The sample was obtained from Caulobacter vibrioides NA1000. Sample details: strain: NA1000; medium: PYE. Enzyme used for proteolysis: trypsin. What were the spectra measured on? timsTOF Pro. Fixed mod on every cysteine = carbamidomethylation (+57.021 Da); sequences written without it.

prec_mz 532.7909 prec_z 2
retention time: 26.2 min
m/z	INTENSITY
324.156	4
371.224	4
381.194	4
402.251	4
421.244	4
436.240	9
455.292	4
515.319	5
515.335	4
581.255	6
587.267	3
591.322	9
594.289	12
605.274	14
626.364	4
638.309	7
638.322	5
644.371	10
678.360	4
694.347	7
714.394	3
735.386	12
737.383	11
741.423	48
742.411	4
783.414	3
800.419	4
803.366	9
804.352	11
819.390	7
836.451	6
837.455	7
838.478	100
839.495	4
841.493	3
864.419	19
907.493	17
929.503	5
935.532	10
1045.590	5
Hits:
1. EPPPELLNR: 99%
Modifications: none
Monoisotopic mass: 1063.5662 Da
Backbone bonds with an ion: 6 of 8
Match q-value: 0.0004
Protein: Uncharacterized protein (CCNA_01717, A0A0H3C8N0)
Position in protein: 48-56
Protein's organism: Caulobacter vibrioides
Neutral mass: 1063.567 Da
Order taken from the database: L7-R9
Peak assignments: 402.251 y(3) | 515.335 y(4) | 644.371 y(5) | 741.423 y(6) | 838.478 y(7) | 935.532 y(8) | 324.156 b(3) | 626.364 y(5)-H2O